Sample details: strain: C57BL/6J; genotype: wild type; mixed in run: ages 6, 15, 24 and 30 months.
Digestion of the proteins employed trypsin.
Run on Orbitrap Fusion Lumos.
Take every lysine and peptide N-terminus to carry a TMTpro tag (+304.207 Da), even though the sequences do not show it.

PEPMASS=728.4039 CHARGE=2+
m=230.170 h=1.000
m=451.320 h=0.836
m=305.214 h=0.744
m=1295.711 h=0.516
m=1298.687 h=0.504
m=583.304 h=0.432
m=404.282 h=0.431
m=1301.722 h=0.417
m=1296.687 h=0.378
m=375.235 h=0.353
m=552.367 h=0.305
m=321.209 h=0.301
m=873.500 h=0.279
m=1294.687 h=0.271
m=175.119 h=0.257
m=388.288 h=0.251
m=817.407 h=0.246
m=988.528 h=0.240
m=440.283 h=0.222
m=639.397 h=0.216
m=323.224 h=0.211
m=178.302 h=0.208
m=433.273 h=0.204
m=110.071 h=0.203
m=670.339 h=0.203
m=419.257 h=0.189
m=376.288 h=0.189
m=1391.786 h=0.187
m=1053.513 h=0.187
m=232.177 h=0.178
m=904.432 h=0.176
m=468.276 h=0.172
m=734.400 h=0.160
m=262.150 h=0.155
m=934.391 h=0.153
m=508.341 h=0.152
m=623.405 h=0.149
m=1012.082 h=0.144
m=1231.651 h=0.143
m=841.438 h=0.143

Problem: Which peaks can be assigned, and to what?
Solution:
451.320  y1+ +K
552.367  y2+ +T
639.397  y3+ +S
873.500  y5+ +SF
988.528  y6+ +D
468.276  b1+ +Y
583.304  b2+ +D
670.339  b3+ +S
817.407  b4+ +F
904.432  b5+ +S
440.283  a1+
305.214  intact tag

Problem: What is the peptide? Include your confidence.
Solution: YDSFSTK, firm

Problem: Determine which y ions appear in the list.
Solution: y1, y2, y3, y5 and y6.